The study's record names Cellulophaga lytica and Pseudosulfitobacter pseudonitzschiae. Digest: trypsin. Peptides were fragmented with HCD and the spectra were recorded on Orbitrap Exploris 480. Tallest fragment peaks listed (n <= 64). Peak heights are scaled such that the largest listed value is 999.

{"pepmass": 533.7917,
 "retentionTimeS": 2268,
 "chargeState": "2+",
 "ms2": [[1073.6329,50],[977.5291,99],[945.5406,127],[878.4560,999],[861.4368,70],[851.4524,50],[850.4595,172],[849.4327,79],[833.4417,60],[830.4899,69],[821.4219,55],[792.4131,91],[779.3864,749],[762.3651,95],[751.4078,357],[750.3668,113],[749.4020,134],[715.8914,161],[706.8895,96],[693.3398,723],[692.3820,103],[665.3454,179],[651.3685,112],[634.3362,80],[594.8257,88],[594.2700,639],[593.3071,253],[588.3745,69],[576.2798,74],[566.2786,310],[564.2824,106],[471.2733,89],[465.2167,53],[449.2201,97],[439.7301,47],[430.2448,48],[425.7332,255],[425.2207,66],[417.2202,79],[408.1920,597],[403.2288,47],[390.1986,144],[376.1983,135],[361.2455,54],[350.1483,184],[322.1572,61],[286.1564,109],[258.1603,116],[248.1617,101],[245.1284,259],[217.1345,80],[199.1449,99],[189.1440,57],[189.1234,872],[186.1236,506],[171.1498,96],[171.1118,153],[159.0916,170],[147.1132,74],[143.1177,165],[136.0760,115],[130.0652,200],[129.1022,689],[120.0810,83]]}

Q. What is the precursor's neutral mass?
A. 1065.569 Da, where the mass equals 2 times (m/z − 1.00728).

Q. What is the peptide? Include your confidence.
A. GKPFYWVVA
ID confidence: 0.99

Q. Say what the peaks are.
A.
ion	m/z
immonium F	120.0810
immonium Y	136.0760
immonium W	159.0916
y2-H2O	171.1118
b2	186.1236
y2	189.1234
b6 2+	390.1986
int(PFY)	408.1920
b4	430.2448
b7 2+	439.7301
int(YWV)	449.2201
b5-NH3	576.2798
b5	593.3071
int(PFYW)	594.2700
int(PFYWV)	693.3398
b6-NH3	762.3651
b6	779.3864
int(PFYWVV)	792.4131
a7	850.4595
b7-NH3	861.4368
b7	878.4560
b8	977.5291

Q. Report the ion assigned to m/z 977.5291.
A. The peak at m/z 977.5291 belongs to b8, i.e. the first 8 residues (GKPFYWVV), charge 1+.

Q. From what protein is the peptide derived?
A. Small ribosomal subunit protein bS16 (rpsP, F0RAW8, Cellulophaga lytica), residues 14 to 22.

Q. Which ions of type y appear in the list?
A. y2.

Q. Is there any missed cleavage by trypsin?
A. There are none.